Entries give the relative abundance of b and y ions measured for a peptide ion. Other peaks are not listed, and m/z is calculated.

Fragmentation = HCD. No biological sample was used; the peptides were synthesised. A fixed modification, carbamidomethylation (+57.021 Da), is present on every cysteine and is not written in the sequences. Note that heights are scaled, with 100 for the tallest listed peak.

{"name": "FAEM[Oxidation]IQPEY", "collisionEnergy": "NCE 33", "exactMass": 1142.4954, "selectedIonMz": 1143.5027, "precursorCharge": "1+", "mzs": [182.081, 219.113, 311.124, 408.177, 495.191, 536.235, 608.275, 736.333], "intensities": [3, 21, 7, 40, 100, 5, 36, 17], "annotation": ["y1", "b2", "y2", "y3", "b4", "y4", "b5", "b6"]}

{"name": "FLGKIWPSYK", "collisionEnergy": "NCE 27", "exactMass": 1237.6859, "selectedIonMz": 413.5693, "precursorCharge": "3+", "mzs": [147.113, 247.634, 261.160, 310.176, 373.223, 397.208, 446.276, 461.263, 489.774, 494.261, 546.316, 559.360, 680.340, 745.440, 793.424, 921.519, 978.541], "intensities": [11, 10, 13, 11, 2, 14, 2, 15, 100, 84, 70, 5, 44, 2, 40, 1, 4], "annotation": ["y1", "y4^2+", "b2", "y2", "b6^2+", "y3", "b4", "y7^2+", "y8^2+", "y4", "y9^2+", "b5", "y5", "b6", "y6", "y7", "y8"]}

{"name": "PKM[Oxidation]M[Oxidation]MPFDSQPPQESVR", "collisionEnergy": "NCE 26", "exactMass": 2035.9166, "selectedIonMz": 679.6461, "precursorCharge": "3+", "mzs": [175.119, 226.155, 358.190, 361.219, 406.717, 448.197, 490.262, 505.711, 549.227, 613.256, 618.321, 651.266, 661.783, 693.836, 715.373, 812.426, 895.387, 940.485, 1010.414, 1027.517, 1097.446, 1142.544, 1225.505], "intensities": [2, 2, 4, 2, 100, 4, 2, 14, 7, 30, 2, 8, 5, 3, 25, 87, 2, 2, 5, 5, 3, 2, 20], "annotation": ["y1", "b2", "y6^2+", "y3", "y7^2+", "b7^2+", "y4", "b8^2+", "b9^2+", "b10^2+", "y5", "b5", "b11^2+", "y12^2+", "y6", "y7", "b7", "y8", "b8", "y9", "b9", "y10", "b10"]}

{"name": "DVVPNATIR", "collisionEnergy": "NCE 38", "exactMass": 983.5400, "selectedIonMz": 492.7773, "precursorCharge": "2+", "mzs": [175.119, 215.103, 288.203, 314.171, 336.195, 389.251, 460.288, 574.331, 671.383, 770.452], "intensities": [14, 55, 3, 1, 18, 5, 14, 27, 100, 11], "annotation": ["y1", "b2", "y2", "b3", "y6^2+", "y3", "y4", "y5", "y6", "y7"]}

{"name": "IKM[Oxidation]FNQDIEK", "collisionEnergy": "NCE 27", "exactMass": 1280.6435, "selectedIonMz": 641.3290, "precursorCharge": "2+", "mzs": [147.113, 242.186, 276.155, 389.239, 504.266, 520.740, 584.787, 632.325, 746.368, 893.436, 1006.503, 1040.472, 1135.545], "intensities": [19, 56, 19, 25, 6, 6, 94, 19, 19, 62, 6, 100, 12], "annotation": ["y1", "b2", "y2", "y3", "y4", "y8^2+", "y9^2+", "y5", "y6", "y7", "b8", "y8", "b9"]}

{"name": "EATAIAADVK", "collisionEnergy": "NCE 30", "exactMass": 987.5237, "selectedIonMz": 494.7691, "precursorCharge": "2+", "mzs": [147.113, 201.087, 246.181, 302.135, 308.687, 361.208, 373.172, 394.729, 432.245, 486.256, 503.282, 616.366, 687.404, 788.451, 859.488], "intensities": [37, 18, 37, 5, 5, 8, 5, 3, 20, 13, 100, 69, 31, 29, 4], "annotation": ["y1", "b2", "y2", "b3", "y6^2+", "y3", "b4", "y8^2+", "y4", "b5", "y5", "y6", "y7", "y8", "y9"]}

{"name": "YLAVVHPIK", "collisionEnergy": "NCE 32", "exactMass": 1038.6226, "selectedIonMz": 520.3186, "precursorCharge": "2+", "mzs": [147.113, 260.197, 277.155, 346.726, 348.192, 357.250, 382.245, 438.787, 447.260, 494.309, 546.329, 593.377, 683.388, 692.445, 763.482, 876.567], "intensities": [6, 2, 41, 2, 16, 33, 6, 5, 4, 14, 2, 16, 2, 20, 100, 12], "annotation": ["y1", "y2", "b2", "y6^2+", "b3", "y3", "y7^2+", "y8^2+", "b4", "y4", "b5", "y5", "b6", "y6", "y7", "y8"]}

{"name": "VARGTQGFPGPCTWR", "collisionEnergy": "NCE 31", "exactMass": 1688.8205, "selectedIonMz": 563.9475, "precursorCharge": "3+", "mzs": [175.119, 307.174, 327.214, 335.685, 360.168, 361.198, 388.679, 409.219, 437.205, 462.246, 485.283, 510.740, 613.342, 622.277, 670.363, 719.329, 776.351, 817.432, 873.404, 971.506], "intensities": [3, 1, 1, 2, 21, 2, 4, 2, 95, 4, 2, 2, 6, 5, 51, 21, 30, 45, 100, 3], "annotation": ["y1", "b6^2+", "b3", "b7^2+", "y5^2+", "y2", "y6^2+", "b8^2+", "y7^2+", "y3", "b5", "y8^2+", "b6", "y4", "b7", "y5", "y6", "b8", "y7", "b10"]}

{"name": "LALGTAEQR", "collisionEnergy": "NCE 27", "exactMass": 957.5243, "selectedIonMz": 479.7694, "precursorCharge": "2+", "mzs": [175.119, 185.128, 298.213, 302.656, 303.178, 355.234, 387.709, 423.227, 432.220, 503.257, 604.305, 661.326, 774.410, 845.448], "intensities": [3, 83, 8, 5, 11, 3, 25, 3, 10, 21, 24, 100, 71, 21], "annotation": ["y1", "b2", "b3", "y5^2+", "y2", "b4", "y7^2+", "y8^2+", "y3", "y4", "y5", "y6", "y7", "y8"]}